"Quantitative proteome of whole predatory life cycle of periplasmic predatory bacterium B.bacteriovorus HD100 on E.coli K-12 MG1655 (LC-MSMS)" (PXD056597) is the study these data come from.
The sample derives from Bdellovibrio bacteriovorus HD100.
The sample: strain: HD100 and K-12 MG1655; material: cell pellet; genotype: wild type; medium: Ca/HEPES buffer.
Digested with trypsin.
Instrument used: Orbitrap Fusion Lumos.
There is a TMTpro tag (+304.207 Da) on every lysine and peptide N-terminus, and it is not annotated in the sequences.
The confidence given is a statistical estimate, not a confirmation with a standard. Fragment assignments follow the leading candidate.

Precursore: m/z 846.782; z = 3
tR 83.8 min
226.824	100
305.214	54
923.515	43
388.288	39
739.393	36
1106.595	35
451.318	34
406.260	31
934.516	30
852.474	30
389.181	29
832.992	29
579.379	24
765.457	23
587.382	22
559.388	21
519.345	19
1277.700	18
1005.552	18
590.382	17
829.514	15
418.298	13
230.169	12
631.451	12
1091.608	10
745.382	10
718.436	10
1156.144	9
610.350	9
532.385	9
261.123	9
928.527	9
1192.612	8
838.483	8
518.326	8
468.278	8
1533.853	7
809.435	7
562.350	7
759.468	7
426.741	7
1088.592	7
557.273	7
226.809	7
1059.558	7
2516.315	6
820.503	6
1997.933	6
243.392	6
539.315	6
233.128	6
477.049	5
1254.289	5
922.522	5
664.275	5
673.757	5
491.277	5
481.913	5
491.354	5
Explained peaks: 305.214 = cleaved tag | 389.181 = internal PYQ | 451.318 = y1 | 468.278 = b1 | 539.315 = b2 | 557.273 = internal PAPYQ | 562.350 = y2-NH3 | 579.379 = y2 | 610.350 = b3 | 739.393 = b4 | 765.457 = y3 | 852.474 = b5 | 923.515 = b6 | 928.527 = y4 | 1059.558 = y5 | 1091.608 = b8
Assignment: YAAELAPAPYQMYWQK
Probability correct: 99%
Modifications: only the fixed ones
Formula: C108[13C]14H178N22[15N]4O30S
Matched intensity: 35%
Bond coverage: 12 of 15
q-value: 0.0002
Source protein: Serin protease (Bd2428, Q6MKG5)
Residues: 691-706
Taxon: Bdellovibrio bacteriovorus